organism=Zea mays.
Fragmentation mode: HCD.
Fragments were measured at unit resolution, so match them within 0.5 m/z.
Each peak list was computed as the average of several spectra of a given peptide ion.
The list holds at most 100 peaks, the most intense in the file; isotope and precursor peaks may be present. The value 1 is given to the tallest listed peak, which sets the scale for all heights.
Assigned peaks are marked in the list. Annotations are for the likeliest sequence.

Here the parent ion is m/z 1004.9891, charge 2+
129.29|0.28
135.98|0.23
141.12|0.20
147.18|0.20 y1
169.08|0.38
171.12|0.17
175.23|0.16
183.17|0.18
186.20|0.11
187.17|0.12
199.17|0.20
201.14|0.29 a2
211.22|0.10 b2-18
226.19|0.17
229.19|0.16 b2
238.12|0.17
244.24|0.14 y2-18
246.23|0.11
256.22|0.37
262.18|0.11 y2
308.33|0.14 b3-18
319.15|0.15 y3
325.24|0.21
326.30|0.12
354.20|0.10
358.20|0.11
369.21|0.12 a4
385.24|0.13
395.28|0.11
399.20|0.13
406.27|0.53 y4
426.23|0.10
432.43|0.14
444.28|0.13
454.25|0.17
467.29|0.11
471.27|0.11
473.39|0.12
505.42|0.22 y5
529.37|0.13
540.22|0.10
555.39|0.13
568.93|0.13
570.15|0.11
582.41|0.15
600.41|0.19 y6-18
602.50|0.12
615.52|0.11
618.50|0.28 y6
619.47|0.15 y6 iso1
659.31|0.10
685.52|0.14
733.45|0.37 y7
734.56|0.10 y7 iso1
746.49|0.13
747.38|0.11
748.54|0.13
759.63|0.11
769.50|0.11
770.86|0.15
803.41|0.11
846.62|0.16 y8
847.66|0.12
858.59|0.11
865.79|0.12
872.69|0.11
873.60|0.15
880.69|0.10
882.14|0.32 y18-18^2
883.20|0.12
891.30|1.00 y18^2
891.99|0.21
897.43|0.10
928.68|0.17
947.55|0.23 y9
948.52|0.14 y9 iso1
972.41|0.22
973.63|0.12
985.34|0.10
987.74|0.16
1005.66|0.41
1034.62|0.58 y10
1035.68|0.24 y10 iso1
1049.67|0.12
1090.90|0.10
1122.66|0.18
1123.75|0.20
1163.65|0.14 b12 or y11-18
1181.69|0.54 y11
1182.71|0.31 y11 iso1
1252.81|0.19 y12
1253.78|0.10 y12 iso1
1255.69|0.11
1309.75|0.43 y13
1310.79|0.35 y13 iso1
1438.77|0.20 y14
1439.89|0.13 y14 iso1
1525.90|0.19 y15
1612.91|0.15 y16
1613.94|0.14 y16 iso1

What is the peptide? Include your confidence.
EVPASSEGAFSTLDLVSGDK [very strong]

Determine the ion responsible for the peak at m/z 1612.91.
It is y16 at m/z 1612.91: the last 16 residues (SSEGAFSTLDLVSGDK), charge 1+.

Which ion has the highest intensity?
It is y18^2 at m/z 891.30: the last 18 residues (PASSEGAFSTLDLVSGDK), charge 2+.

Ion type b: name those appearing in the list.
b2.

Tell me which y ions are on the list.
y1, y2, y3, y4, y5, y6, y7, y8, y9, y10, y11, y12, y13, y14, y15, y16 and y18.